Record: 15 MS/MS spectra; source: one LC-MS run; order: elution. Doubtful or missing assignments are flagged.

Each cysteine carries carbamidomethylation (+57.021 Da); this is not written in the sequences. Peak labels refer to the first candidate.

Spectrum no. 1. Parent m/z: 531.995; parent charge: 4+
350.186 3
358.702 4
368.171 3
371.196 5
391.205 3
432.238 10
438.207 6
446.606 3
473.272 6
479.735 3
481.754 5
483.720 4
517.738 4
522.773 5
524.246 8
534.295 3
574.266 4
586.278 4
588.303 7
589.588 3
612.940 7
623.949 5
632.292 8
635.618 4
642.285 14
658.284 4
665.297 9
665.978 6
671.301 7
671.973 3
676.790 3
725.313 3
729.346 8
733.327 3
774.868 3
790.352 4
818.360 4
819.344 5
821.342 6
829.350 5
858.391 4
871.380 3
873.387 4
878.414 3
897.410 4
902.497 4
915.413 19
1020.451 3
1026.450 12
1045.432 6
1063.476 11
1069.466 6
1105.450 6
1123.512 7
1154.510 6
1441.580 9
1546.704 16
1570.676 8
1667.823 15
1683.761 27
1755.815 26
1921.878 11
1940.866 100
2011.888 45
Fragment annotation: 729.35 y7, 858.39 y8 +E, 915.41 y9 +G, 1123.51 y11 +AH, 1546.70 y16, 623.95 y19+++ +DAH, 1940.87 y20 +A, 2011.89 y21 +A, 671.30 y21+++, 371.20 b4, 1683.76 b18, 897.41 y9-H2O, 517.74 y10-H2O++, 632.29 y13-H2O++, 733.33 b16-H2O++
Peptide call: LAADAHGAHGTAHGESAEASHK (prob. 85%)
Formula: C87H133N31O32
Specificity: one end was not made by the enzyme

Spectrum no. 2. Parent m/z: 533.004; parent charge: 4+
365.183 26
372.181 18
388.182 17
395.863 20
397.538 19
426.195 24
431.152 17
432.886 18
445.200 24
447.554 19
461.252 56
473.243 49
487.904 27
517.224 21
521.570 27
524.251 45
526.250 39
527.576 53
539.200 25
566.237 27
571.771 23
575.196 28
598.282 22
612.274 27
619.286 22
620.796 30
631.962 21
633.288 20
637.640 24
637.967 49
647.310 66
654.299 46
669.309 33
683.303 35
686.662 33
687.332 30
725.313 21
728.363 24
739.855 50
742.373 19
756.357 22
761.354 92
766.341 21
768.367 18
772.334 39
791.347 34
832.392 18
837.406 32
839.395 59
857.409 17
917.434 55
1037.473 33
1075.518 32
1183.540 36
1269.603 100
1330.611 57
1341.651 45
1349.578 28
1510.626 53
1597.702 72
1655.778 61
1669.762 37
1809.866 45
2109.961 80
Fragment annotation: 461.25 y4, 647.31 y6 +DA, 761.35 y7 +N, 917.43 y9 +GV, 620.80 y12++ +VSH, 1341.65 y13 +T, 739.86 y14++ +H, 768.37 y15++ +G, 1809.87 y17 +HH, 637.64 y18+++ +T, 686.66 y19+++ +F, 445.20 b8++, 1075.52 b10 +VS, 1269.60 b12 +HG, 1597.70 b15 +VND, 372.18 y7-H2O++, 1037.47 y10-NH3, 1655.78 y16-NH3, 633.29 b6-H2O
Peptide call: AFTHHGHTVSHGVNDAQGTR (prob. 99%)
Formula: C89H133N33O29
Specificity: one end was not made by the enzyme

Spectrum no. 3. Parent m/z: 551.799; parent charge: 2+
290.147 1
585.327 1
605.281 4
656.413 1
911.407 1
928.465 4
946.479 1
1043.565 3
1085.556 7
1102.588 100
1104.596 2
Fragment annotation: 290.15 y2 +DR, 605.28 y5 +SVE, 946.48 y8 +VIE, 585.33 b5, 928.47 b8 +VED
Peptide call: RVIESVEDR (prob. 90%)
Formula: C45H79N15O17
Specificity: one end was not made by the enzyme

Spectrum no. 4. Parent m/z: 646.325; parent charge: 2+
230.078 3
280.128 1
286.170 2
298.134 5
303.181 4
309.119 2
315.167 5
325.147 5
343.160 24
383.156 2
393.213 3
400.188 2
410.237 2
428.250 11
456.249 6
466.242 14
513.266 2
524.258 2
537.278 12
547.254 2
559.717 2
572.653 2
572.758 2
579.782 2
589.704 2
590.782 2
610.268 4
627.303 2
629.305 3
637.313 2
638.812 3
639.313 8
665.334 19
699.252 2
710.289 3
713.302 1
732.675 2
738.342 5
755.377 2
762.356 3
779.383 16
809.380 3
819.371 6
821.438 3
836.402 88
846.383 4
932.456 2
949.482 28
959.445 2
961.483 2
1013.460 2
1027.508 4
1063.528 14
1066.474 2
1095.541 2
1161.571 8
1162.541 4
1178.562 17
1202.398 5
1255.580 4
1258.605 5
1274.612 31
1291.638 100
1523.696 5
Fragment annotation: 303.18 y2 +QR, 466.24 y3 +Y, 537.28 y4 +A, 665.33 y5 +Q, 779.38 y6 +N, 836.40 y7 +G, 949.48 y8 +I, 1063.53 y9 +N, 1178.56 y10 +N(deam), 343.16 b3 +LN(deam)N, 456.25 b4 +I, 513.27 b5 +G, 627.30 b6 +N, 755.38 b7 +Q, 762.36 y6-NH3, 819.37 y7-NH3, 932.46 y8-NH3, 325.15 b3-H2O, 738.34 b7-NH3, 809.38 b8-NH3, 315.17 a3, 428.25 a4, 637.31 prec-H2O++, 1291.64 prec, 230.08 internal-N(deam)N
Peptide call: LN(deam)NIGNQAYQR (prob. 98%)
Formula: C54H86N18O19

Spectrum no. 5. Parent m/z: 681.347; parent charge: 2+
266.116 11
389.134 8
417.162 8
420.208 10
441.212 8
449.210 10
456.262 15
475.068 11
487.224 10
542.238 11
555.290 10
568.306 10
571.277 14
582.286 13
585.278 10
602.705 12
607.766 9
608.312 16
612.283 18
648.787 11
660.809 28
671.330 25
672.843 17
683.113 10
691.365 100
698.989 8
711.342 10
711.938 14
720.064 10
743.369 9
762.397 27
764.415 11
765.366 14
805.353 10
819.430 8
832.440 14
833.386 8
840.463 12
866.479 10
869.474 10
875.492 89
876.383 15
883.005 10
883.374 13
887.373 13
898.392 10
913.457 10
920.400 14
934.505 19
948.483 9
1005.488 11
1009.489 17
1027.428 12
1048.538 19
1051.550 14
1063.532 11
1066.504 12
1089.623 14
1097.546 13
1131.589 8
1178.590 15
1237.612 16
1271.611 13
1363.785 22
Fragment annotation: 420.21 y4, 691.37 y7 +GTI, 762.40 y8 +A, 875.49 y9 +I, 487.22 b5, 671.33 b7 +IA, 582.29 b6-H2O, 711.34 b8-NH3, 672.84 prec-NH3++
Peptide call: TGDNVIAGTIN(deam)GTK (prob. 60%)

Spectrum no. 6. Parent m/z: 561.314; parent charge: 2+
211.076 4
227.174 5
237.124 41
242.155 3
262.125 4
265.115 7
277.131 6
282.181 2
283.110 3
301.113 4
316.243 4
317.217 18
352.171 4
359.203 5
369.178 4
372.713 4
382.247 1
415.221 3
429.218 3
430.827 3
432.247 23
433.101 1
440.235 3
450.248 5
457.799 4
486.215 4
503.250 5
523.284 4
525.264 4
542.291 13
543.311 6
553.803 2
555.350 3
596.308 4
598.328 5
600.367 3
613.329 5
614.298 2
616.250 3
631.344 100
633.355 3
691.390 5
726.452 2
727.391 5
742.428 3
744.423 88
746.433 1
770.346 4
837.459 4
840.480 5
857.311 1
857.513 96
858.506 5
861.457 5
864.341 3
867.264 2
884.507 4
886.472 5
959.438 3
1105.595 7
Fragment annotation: 317.22 y3 +GLK, 432.25 y4 +N(deam), 631.34 y6 +AQ, 744.42 y7 +I, 372.71 y7++, 857.51 y8 +I, 265.12 b2 +TY, 415.22 y4-NH3, 727.39 y7-NH3, 840.48 y8-NH3, 237.12 a2, 227.17 internal-II, 301.11 internal-QN(deam)G
Peptide call: TYIIAQN(deam)GLK (prob. 99%)
Formula: C51H84N12O16

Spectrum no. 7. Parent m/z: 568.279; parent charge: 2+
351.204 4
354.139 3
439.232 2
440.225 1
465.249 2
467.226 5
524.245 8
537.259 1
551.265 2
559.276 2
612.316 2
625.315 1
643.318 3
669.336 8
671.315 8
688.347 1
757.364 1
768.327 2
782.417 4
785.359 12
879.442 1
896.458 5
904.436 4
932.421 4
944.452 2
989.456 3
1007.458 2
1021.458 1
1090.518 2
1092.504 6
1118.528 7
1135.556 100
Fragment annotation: 351.20 y3 +FGK, 465.25 y4 +N, 612.32 y5 +F, 669.34 y6 +G, 782.42 y7 +L, 896.46 y8 +N, 354.14 b3 +QE(-h2o)N, 467.23 b4 +L, 524.25 b5 +G, 671.32 b6 +F, 785.36 b7 +N, 932.42 b8 +F, 989.46 b9 +G, 879.44 y8-NH3, 440.23 y8-NH3++, 768.33 b7-NH3, 439.23 a4, 643.32 a6, 757.36 a7, 904.44 a8, 559.28 prec-H2O++, 1135.56 prec
Peptide call: QE(-h2o)NLGFNFGK (prob. 90%)
Formula: C52H74N14O15

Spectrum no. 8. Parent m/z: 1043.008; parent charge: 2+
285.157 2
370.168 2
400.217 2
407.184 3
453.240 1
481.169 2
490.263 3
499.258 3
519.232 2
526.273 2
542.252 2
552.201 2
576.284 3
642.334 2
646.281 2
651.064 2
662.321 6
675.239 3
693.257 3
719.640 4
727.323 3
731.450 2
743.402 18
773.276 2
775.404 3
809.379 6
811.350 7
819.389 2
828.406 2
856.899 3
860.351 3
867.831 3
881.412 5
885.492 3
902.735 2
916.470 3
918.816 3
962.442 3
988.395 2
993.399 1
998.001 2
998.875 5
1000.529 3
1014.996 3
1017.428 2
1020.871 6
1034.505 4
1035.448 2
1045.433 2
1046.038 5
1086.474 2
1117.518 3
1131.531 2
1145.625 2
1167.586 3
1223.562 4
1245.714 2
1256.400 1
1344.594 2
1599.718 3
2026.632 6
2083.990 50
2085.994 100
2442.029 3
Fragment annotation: 662.32 y7, 775.40 y8 +I, 519.23 b5, 916.47 y18-H2O++
Peptide call: SM(ox)VNAYQIDAISIGNGTASR with an M+1 precursor (prob. 25%); alternatively SM(ox)VN(deam)AYQIDAISIGNGTASR (prob. 15%); alternatively SM(ox)VNAYQ(deam)IDAISIGNGTASR (prob. 15%)

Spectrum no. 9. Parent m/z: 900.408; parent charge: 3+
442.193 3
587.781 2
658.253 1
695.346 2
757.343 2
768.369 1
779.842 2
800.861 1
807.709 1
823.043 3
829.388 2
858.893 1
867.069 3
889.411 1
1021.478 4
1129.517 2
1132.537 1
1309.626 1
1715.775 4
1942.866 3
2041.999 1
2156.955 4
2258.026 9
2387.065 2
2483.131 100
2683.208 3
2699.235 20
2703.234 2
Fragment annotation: 1309.63 y11, 800.86 y14++ +GFS, 1715.78 y15 +D, 1942.87 y17 +NL, 1021.48 y18++ +V, 2156.96 y19 +D, 2258.03 y20 +T, 1129.52 y20++, 2483.13 y23 +PGA, 442.19 b5, 757.34 b8 +TDV
Peptide call: TDPGATDVNLDGFSSVYEHPEYSAK (prob. 90%)
Formula: C118H171N29O44
Specificity: one end was not made by the enzyme

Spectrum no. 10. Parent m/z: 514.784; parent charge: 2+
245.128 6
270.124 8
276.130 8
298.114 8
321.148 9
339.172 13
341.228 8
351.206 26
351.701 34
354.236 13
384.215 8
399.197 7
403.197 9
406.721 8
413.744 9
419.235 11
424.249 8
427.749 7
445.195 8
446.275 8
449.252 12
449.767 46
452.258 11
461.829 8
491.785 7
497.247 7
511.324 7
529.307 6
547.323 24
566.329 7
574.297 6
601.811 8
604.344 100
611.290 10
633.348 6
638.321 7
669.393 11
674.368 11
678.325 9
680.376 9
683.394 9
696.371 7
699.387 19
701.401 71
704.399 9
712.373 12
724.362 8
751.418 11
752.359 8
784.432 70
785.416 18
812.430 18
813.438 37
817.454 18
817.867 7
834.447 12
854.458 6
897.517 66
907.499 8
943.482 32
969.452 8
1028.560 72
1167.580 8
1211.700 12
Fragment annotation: 446.28 y3 +LWK, 547.32 y4 +T, 604.34 y5 +G, 701.40 y6 +P, 351.21 y6++, 784.43 y7 +T(-h2o), 897.52 y8 +L, 245.13 b2 +ML, 696.37 b7, 529.31 y4-H2O, 1028.56 prec
Peptide call: MLT(-h2o)PGTLWK (prob. 90%)
Formula: C49H77N11O11S

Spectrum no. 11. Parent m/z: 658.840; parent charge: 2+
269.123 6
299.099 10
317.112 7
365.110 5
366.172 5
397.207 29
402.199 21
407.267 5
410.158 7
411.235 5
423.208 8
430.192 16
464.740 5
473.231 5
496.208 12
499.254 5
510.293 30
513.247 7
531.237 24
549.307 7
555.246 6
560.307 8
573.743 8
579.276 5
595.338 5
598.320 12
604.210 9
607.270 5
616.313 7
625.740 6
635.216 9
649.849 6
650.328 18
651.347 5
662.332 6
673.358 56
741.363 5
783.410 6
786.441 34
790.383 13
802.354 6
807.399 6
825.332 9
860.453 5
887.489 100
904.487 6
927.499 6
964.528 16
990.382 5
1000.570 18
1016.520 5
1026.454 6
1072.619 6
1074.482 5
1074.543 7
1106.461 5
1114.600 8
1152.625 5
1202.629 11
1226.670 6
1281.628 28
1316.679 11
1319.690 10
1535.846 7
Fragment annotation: 397.21 y3 +SYK, 510.29 y4 +L, 673.36 y5 +Y, 786.44 y6 +L, 887.49 y7 +T, 1000.57 y8 +L, 1114.60 y9 +N, 317.11 b3 +N(deam)SN, 430.19 b4 +L, 531.24 b5 +T, 807.40 b7 +LY, 549.31 y9-NH3++, 299.10 b3-H2O, 402.20 a4, 650.33 prec-NH3++, 1316.68 prec
Peptide call: N(deam)SNLTLYLSYK (prob. 60%); alternatively NSN(deam)LTLYLSYK (prob. 35%)

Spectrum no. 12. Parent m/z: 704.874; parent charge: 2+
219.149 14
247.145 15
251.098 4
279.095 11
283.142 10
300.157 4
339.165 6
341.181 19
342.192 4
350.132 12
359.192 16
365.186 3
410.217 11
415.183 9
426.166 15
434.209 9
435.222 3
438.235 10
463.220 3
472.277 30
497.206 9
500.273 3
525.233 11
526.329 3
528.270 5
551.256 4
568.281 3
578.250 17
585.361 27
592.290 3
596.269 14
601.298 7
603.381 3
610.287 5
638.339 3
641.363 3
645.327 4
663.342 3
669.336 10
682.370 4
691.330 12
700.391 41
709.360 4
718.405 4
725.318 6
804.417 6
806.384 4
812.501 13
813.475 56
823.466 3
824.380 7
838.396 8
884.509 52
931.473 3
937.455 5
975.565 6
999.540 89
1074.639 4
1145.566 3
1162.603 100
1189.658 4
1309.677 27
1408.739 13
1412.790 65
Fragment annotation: 359.19 y3 +ET(-h2o)K, 472.28 y4 +I, 585.36 y5 +I, 700.39 y6 +D, 813.48 y7 +I, 884.51 y8 +A, 999.54 y9 +D, 500.27 y9++, 1162.60 y10 +Y, 1309.68 y11 +F, 247.15 b2 +VF, 525.23 b4 +YD, 596.27 b5 +A, 709.36 b6 +I, 824.38 b7 +D, 937.46 b8 +I, 341.18 y3-H2O, 682.37 y6-H2O, 1145.57 y10-NH3, 806.38 b7-H2O, 219.15 a2, 568.28 a5, 1408.74 prec, 300.16 internal-DAI, 415.18 internal-DAID, 426.17 internal-FYD, 463.22 internal-YDAI, 497.21 internal-FYDA
Peptide call: VFYDAIDIIET(-h2o)K (prob. 60%); alternatively VFYDAIDIIE(-h2o)TK (prob. 30%)

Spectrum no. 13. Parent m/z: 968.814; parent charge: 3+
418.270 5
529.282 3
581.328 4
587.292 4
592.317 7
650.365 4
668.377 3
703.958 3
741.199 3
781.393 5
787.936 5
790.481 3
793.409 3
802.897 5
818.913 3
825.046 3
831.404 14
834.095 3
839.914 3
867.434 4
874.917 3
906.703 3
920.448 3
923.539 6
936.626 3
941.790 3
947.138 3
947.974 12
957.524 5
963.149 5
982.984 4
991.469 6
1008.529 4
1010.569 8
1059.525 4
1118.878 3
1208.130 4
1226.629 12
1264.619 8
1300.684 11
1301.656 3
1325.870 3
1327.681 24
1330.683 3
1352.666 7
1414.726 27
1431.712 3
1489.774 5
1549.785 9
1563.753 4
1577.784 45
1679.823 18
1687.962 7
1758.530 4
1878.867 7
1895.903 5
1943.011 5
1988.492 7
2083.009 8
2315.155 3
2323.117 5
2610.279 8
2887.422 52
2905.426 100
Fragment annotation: 418.27 y4, 581.33 y5 +Y, 1010.57 y9, 1226.63 y11 +N(deam)T, 1327.68 y12 +T, 802.90 y14++ +NY, 1059.53 b9, 1300.68 b11 +LQ, 1414.73 b12 +N, 1577.78 b13 +Y, 839.91 b14++ +T, 991.47 b17++ +N(deam)TS, 2083.01 b18 +T, 2610.28 y23-H2O, 831.40 b14-NH3++, 1549.79 a13, 963.15 prec-NH3+++
Peptide call: YLTNVLMHSLQNYTN(deam)TSTIQYGLTK (prob. 45%); alternatively YLTNVIMHSLQNYTN(deam)TSTIQYGLTK (prob. 45%)

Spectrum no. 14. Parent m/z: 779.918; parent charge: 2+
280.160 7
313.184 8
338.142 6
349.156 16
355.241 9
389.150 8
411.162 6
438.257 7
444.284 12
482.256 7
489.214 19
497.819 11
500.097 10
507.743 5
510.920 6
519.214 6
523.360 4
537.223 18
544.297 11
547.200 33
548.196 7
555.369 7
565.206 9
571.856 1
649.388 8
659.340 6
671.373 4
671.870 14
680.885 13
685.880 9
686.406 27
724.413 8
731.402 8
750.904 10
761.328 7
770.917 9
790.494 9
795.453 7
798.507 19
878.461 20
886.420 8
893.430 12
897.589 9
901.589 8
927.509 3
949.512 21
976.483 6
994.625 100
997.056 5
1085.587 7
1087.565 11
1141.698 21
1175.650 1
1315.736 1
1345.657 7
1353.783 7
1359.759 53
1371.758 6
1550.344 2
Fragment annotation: 444.28 y4, 798.51 y8, 994.63 y10 +PV, 497.82 y10++, 1141.70 y11 +F, 685.88 y14++ +GN(deam)G, 565.21 b6, 761.33 b8 +PV, 313.18 y3-H2O, 547.20 b6-H2O, 770.92 prec-H2O++
Peptide call: GMGN(deam)GFPVGAILISPK (prob. 85%)
Formula: C71H115N17O20S

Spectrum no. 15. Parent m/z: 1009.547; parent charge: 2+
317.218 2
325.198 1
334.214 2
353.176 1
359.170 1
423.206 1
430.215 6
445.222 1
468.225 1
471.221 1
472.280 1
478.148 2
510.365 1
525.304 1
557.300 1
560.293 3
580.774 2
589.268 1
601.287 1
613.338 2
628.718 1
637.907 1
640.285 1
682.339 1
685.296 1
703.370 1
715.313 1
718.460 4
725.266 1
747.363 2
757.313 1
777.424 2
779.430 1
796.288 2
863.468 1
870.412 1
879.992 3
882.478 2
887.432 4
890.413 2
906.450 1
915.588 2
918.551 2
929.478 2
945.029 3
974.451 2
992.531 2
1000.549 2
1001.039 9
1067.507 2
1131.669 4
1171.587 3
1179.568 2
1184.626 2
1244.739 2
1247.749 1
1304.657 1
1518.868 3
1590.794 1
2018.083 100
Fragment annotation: 317.22 y3 +GIK, 915.59 y9, 1131.67 y11 +SE, 1244.74 y12 +L, 879.99 y18++, 359.17 b3 +MQV, 430.22 b4 +A, 887.43 b9, 974.45 b10 +S, 685.30 b7-H2O, 757.31 b8-NH3, 870.41 b9-NH3, 1000.55 prec-H2O++, 1001.04 prec-NH3++, 2018.08 prec
Peptide call: MQVAASN(deam)ALSEVVVTSLGIK (prob. 60%)

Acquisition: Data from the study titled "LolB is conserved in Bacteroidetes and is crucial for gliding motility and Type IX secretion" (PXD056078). The sample was prepared from Flavobacterium johnsoniae. The peptides come from proteins digested with trypsin. Tandem mass spectra were obtained on timsTOF Pro.